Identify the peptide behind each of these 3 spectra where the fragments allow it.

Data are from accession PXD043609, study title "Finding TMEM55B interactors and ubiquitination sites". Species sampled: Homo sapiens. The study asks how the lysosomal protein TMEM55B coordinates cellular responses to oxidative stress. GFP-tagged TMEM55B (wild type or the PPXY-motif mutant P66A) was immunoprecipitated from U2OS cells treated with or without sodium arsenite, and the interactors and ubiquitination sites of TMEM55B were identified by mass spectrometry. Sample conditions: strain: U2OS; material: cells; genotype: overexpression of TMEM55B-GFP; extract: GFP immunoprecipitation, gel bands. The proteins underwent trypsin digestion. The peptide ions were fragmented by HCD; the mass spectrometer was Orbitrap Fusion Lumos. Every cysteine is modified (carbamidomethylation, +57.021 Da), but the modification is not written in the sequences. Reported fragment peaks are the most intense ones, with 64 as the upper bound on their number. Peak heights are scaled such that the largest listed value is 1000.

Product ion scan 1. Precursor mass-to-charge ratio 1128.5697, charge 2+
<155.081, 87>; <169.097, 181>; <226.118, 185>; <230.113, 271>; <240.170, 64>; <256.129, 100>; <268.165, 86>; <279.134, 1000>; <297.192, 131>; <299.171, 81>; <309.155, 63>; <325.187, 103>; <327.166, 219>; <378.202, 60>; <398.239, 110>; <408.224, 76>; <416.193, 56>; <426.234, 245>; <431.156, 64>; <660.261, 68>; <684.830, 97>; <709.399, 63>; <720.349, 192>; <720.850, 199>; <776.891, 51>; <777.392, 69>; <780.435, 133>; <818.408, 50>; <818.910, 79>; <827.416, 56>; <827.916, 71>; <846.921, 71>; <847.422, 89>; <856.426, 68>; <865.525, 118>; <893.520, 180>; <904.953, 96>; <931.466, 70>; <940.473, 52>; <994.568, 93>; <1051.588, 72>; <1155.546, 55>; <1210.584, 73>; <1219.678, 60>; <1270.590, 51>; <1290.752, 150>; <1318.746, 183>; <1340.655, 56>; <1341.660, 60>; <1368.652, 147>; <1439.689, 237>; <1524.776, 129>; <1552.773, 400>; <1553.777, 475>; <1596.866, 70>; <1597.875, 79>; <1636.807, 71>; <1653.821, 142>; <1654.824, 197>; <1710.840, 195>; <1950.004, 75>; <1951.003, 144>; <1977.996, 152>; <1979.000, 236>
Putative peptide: TQWEDPRLENVAITGPAVPY
Certainty: 99%
Alternatives: none close
Precursor mass error: +1.2 ppm | Backbone bonds with an ion: 11 of 19 | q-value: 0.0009 | Specificity: one end was not made by the enzyme | Order not shown by the fragments: T1-Q2, E4-D5, P6-E9, N10-V11, P16-A17, P19-Y20
Fragment matches:
155.081: int. GP
169.097: int. PA
226.118: int. GPA
230.113: b2
256.129: int. TGP
268.165: int. PAV
279.134: y2
325.187: int. GPAV
327.166: int. TGPA
378.202: y3
398.239: int. NVAI
416.193: b3
431.156: int. WED
660.261: b5
684.830: b11(2+)
709.399: int. PRLENV
720.349: b12(2+)
720.850: b12(2+) M+1
776.891: b13(2+)
777.392: b13(2+) M+1
818.408: b14-18(2+)
818.910: b14-18(2+) M+1
827.416: b14(2+)
827.916: b14(2+) M+1
846.921: b15-18(2+)
847.422: b15-18(2+) M+1
1155.546: b9
1340.655: a11
1341.660: a11 M+1
1368.652: b11
1439.689: b12
1524.776: a13
1552.773: b13
1553.777: b13 M+1
1596.866: y15
1597.875: y15 M+1
1636.807: b14-17
1653.821: b14
1654.824: b14 M+1
1710.840: b15
1950.004: a18
1951.003: a18 M+1
1977.996: b18
1979.000: b18 M+1

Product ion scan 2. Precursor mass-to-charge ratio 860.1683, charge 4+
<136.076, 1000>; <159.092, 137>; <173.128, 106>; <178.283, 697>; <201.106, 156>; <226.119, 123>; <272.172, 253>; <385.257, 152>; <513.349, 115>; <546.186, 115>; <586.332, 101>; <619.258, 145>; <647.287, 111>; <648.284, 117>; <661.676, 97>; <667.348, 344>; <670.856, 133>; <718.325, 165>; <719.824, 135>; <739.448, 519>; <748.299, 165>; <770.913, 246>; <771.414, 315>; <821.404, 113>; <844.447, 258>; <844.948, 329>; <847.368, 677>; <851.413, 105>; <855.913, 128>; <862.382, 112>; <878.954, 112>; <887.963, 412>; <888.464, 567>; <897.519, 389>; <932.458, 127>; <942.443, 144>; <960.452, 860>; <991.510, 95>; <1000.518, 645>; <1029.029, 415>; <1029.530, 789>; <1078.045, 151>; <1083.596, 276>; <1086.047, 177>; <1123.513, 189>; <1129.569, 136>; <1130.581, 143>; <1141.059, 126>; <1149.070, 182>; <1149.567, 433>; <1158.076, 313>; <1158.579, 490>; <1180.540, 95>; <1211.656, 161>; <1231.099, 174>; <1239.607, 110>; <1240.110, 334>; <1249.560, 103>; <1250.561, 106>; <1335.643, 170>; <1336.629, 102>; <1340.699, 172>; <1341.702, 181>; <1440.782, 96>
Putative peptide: VPMN[+0.9840]GFAELYGSNGPQSFTVEQWGTPEKLPR
Certainty: 90%
Alternatives: none close
Precursor mass error: +1.3 ppm | Backbone bonds with an ion: 20 of 30 | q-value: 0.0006 | Order not shown by the fragments: V1-F6, P15-Q16, T19-V20, G24-T25, P26-E27, P30-R31
Fragment matches:
136.076: imm(Y)
159.092: imm(W)
226.119: int. PQ
272.172: y2
385.257: y3
513.349: y4
619.258: int. PMN[+0.9840]GFA
647.287: b6
667.348: y17(3+)
670.856: y11(2+)
718.325: b7
739.448: y6
770.913: y13(2+)
771.414: y13(2+) M+1
844.447: y14(2+)
844.948: y14(2+) M+1
847.368: b8
855.913: prec-17(4+)
878.954: y15-18(2+)
887.963: y15(2+)
888.464: y15(2+) M+1
897.519: y8
932.458: a9
942.443: b9-18
960.452: b9
991.510: y17-18(2+)
1000.518: y17(2+)
1029.029: y18(2+)
1029.530: y18(2+) M+1
1083.596: y9
1086.047: y19(2+)
1123.513: b10
1129.569: y20(2+)
1149.070: y21-18(2+)
1149.567: y21-17(2+)
1158.076: y21(2+)
1158.579: y21(2+) M+1
1180.540: b11
1211.656: y10
1231.099: y22-17(2+)
1239.607: y22(2+)
1249.560: b12-18
1250.561: b12-18 M+1
1340.699: y11
1341.702: y11 M+1

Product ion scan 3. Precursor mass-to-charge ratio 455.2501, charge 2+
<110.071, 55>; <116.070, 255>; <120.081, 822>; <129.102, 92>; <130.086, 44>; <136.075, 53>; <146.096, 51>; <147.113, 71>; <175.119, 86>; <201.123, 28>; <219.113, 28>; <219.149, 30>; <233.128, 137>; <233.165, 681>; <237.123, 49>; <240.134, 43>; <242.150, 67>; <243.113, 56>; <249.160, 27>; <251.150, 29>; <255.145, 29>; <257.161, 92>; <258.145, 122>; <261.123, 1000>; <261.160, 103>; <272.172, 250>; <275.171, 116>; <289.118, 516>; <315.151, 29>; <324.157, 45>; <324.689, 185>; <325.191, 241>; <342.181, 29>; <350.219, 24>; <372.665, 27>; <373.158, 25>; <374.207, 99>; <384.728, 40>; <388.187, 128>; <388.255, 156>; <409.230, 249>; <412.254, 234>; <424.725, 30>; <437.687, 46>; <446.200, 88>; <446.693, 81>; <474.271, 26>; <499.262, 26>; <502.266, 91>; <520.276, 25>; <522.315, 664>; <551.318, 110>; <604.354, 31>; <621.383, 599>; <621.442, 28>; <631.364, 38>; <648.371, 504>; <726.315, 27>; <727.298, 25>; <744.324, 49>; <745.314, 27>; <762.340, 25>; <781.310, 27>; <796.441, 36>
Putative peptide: [+26.0157]-DFVLHPR
Certainty: 80%
Alternatives: another sequence or form (confidence 20%)
Fragment matches:
110.071: imm(H)
120.081: imm(F)
175.119: y1
251.150: int. LH
255.145: y2-17
261.123: a2
272.172: y2
289.118: b2
350.219: int. VLH
384.728: y6(2+)
388.187: b3
409.230: y3
522.315: y4
604.354: y5-17
621.383: y5